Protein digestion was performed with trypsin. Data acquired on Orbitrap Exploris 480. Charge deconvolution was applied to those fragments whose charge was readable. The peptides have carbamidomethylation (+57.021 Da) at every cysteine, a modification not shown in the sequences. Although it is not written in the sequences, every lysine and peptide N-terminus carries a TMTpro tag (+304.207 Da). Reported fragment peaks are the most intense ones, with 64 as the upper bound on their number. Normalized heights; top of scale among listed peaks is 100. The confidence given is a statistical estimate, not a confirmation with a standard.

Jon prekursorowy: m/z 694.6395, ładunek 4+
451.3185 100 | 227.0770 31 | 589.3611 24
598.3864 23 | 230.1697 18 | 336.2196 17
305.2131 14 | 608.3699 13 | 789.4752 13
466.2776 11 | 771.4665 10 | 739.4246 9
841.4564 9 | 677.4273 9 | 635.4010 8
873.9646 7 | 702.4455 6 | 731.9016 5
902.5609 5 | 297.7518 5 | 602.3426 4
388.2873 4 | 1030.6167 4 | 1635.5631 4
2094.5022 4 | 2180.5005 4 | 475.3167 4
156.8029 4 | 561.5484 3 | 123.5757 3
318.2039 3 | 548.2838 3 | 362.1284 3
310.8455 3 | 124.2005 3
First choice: GLNLSIQPGEM[Oxidation]IGLVGHSGSGK, probability 90%
Modifications: oxidation on M11
Calculated monoisotopic mass: 2774.5246 Da
Error: +1.5 ppm
Matched intensity: 49%
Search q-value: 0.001
Measured neutral mass: 2774.529 Da
Order not fixed by the main ion series: G1-L2, P8-E10, M11-H17, S18-G21
Annotation:
451.3185 100 "y1" | 227.0770 31 "?" | 589.3611 24 "b3"
598.3864 23 "?" | 230.1697 18 "?" | 336.2196 17 "?"
305.2131 14 "whole tag" | 608.3699 13 "?" | 789.4752 13 "b5"
466.2776 11 "?" | 771.4665 10 "b5-H2O" | 739.4246 9 "y5"
841.4564 9 "?" | 677.4273 9 "?" | 635.4010 8 "?"
873.9646 7 "?" | 702.4455 6 "b4" | 731.9016 5 "y12²⁺"
902.5609 5 "b6" | 297.7518 5 "?" | 602.3426 4 "?"
388.2873 4 "?" | 1030.6167 4 "b7" | 1635.5631 4 "?"
2094.5022 4 "?" | 2180.5005 4 "?" | 475.3167 4 "b2"
156.8029 4 "?" | 561.5484 3 "?" | 123.5757 3 "?"
318.2039 3 "?" | 548.2838 3 "?" | 362.1284 3 "?"
310.8455 3 "?" | 124.2005 3 "?"